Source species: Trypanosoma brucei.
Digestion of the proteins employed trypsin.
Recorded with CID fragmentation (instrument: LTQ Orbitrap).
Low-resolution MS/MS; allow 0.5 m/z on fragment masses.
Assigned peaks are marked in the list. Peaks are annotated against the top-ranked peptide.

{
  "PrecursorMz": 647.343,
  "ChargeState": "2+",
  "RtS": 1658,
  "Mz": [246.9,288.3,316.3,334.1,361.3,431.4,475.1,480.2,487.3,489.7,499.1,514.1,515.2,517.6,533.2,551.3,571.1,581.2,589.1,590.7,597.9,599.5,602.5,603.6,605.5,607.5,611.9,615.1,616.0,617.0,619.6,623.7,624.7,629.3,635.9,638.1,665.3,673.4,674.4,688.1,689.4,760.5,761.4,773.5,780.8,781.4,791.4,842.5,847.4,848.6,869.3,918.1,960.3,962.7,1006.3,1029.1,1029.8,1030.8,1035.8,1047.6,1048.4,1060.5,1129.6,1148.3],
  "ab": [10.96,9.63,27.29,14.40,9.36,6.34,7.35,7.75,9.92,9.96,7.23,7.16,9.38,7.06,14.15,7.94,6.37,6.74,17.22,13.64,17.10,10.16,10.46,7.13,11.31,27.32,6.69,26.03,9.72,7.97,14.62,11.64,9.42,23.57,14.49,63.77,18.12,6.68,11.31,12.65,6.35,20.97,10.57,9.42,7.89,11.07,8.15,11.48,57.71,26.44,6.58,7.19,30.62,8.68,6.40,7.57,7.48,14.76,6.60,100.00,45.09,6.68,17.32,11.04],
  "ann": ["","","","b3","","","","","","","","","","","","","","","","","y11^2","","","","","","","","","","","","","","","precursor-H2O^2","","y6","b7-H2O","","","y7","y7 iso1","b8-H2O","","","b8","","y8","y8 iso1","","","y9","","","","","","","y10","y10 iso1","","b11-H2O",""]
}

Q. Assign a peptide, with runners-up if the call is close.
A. VM(+15.99)SLSSAVQDIK
P(correct): 99%

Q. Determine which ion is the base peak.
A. The signal at m/z 1047.6 is annotated y10: the last 10 residues (SLSSAVQDIK), charge 1+.

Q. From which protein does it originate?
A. Succinyl-CoA:3-ketoacid-coenzyme A transferase (Tb11.02.0290, Q386P1), residues 15 to 26.

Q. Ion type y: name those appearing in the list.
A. y6, y7, y8, y9, y10 and y11.